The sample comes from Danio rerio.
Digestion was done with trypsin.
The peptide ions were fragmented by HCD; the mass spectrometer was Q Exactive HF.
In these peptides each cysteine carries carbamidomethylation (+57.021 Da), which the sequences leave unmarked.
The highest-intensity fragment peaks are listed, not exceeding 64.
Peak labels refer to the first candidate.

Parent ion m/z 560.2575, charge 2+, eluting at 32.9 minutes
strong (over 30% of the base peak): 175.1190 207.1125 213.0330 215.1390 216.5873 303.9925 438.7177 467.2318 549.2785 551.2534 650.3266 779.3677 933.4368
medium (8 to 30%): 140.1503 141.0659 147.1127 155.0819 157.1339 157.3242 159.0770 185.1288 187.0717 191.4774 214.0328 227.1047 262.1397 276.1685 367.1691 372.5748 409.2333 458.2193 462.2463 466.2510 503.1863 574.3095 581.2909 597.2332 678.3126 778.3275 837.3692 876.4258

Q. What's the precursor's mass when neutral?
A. That works out to 1118.500 Da: (m/z − 1.00728) × 2.

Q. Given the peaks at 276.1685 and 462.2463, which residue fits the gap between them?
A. Peak-to-peak difference 186.0778; matches tryptophan (W), residue mass 186.0793.

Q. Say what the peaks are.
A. 175.1190 (y1) | 276.1685 (y2) | 462.2463 (y3) | 549.2785 (y4) | 650.3266 (y5) | 779.3677 (y6) | 876.4258 (y7) | 438.7177 (y7++) | 933.4368 (y8) | 467.2318 (y8++) | 187.0717 (b2) | 458.2193 (y8-H2O++) | 159.0770 (a2) | 551.2534 (p-H2O++) | 155.0819 (internal-GP) | 227.1047 (internal-PE)

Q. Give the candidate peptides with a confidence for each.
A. {"GEGPETSWTR": "99%"}